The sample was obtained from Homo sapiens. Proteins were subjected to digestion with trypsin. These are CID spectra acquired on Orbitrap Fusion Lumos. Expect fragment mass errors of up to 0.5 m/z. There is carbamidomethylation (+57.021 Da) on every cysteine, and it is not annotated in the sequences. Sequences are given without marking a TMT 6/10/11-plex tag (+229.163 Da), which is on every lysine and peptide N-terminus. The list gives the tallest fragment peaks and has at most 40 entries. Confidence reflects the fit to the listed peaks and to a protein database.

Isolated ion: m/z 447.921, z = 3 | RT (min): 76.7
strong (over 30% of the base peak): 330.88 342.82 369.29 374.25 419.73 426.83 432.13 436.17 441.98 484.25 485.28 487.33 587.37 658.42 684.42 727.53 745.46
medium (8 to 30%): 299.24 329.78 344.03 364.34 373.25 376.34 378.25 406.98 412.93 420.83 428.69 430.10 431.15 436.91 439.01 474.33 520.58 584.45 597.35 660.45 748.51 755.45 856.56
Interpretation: PFLASLDGHR (99%)
Elemental formula: C58[13C]4H97N16[15N]O16; Monoisotopic mass: 1340.7404 Da; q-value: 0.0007; Neutral mass: 1340.741 Da; Order not shown by the fragments: P1-F2, G8-H9
Peak annotations:
- 299.24: a1 or y5++
- 342.82: y6++
- 364.34: b5-H2O++
- 369.29: y3
- 373.25: b5++
- 378.25: y7++
- 430.10: b6++
- 441.98: prec-H2O+++
- 474.33: b2
- 484.25: y4
- 485.28: y4 iso1
- 487.33: b7++
- 584.45: b9++
- 587.37: b3
- 597.35: y5
- 658.42: b4
- 684.42: y6
- 745.46: b5
- 755.45: y7